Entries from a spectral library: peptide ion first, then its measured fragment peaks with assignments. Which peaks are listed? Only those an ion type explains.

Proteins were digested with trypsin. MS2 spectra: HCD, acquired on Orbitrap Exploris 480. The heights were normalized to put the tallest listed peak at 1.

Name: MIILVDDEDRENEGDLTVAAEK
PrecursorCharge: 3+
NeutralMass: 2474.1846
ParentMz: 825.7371
mz: [104.053, 129.103, 147.114, 199.181, 217.138, 227.177, 245.133, 276.157, 340.202, 340.262, 347.193, 358.218, 418.231, 471.300, 517.296, 618.348, 716.363, 731.434, 838.394, 895.910, 903.468, 953.424, 994.444, 1002.961, 1059.509, 1107.512, 1116.053, 1172.582]
intensity: [0.110, 0.192, 0.120, 0.117, 1.000, 0.176, 0.762, 0.087, 0.062, 0.053, 0.122, 0.440, 0.167, 0.072, 0.050, 0.077, 0.095, 0.102, 0.058, 0.118, 0.050, 0.671, 0.061, 0.863, 0.776, 0.068, 0.700, 0.082]
ann: ["immonium M", "y(1)-H2O", "y(1)", "internal-II-CO", "a(2)", "internal-II", "b(2)", "y(2)", "b(3)-H2O", "internal-IIL", "y(3)", "b(3)", "y(4)", "b(4)", "y(5)", "y(6)", "y(13)²⁺", "y(7)", "y(15)²⁺", "y(16)²⁺", "y(9)", "y(17)²⁺", "y(18)-NH3²⁺", "y(18)²⁺", "y(19)²⁺", "y(20)-NH3²⁺", "y(20)²⁺", "y(21)²⁺"]
Probability correct: 99%